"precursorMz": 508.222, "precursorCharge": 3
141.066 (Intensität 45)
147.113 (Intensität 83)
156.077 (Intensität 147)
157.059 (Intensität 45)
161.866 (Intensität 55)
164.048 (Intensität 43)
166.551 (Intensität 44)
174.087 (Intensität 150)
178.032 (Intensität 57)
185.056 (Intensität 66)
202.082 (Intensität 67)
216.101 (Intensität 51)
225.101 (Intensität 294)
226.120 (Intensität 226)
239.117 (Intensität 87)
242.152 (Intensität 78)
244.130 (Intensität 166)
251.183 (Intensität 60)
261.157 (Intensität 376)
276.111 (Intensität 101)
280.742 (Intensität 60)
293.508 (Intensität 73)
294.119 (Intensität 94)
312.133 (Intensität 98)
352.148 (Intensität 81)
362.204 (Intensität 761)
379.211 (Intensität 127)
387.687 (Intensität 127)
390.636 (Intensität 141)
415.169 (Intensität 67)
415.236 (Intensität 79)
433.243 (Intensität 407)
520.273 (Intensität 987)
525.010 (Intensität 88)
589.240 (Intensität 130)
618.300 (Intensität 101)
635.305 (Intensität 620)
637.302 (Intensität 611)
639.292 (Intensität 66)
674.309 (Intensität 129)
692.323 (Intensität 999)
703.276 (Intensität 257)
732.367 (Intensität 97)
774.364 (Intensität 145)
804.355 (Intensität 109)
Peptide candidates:
1) NSSHYNQGDSATNK: near certain
Formula: C60H91N21O26
Calculated mass: 1521.6444 Da
Share of listed intensity explained: 67%
Neutral mass: 1521.644 Da
Matched peaks: 692.323 -> y7, 520.273 -> y5, 362.204 -> y3, 635.305 -> y6, 433.243 -> y4, 261.157 -> y2, 225.101 -> int SH, 703.276 -> b6, 244.130 -> y2-17, 174.087 -> a2, 589.240 -> b5, 674.309 -> y7-18, 312.133 -> int SSH, 294.119 -> int SSH-18, 147.113 -> y1, 352.148 -> b6^2, 415.236 -> y4-18, 202.082 -> b2, 185.056 -> b2-17

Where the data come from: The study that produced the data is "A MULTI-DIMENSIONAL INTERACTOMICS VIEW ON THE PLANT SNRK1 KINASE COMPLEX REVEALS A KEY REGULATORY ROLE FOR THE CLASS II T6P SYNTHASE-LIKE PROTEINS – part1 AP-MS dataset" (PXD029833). This one is from Arabidopsis thaliana. Proteolysis: trypsin.